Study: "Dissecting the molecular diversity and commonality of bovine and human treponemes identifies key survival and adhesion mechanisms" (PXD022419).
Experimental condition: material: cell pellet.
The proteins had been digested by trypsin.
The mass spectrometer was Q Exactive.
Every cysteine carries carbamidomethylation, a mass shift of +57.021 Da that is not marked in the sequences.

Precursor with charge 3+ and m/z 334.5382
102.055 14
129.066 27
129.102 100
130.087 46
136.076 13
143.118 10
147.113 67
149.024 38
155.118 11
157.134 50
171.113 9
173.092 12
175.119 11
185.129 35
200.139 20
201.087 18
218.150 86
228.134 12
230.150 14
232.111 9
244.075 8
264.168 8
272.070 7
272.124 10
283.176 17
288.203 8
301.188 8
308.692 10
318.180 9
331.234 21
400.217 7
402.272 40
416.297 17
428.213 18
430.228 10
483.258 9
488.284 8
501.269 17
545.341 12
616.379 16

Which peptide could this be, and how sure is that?
TKAEAVALAK - 99%

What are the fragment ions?
147.113 [y1], 218.150 [y2], 331.234 [y3], 402.272 [y4], 230.150 [b2], 301.188 [b3], 430.228 [b4], 501.269 [b5], 129.102 [y1-H2O], 130.087 [y1-NH3], 200.139 [y2-H2O], 283.176 [b3-H2O], 483.258 [b5-H2O], 272.124 [int. AEA], 400.217 [int. KAEA], 102.055 [imm. E]

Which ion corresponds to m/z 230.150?
The ion b2 accounts for m/z 230.150: the first 2 residues (TK), charge 1+.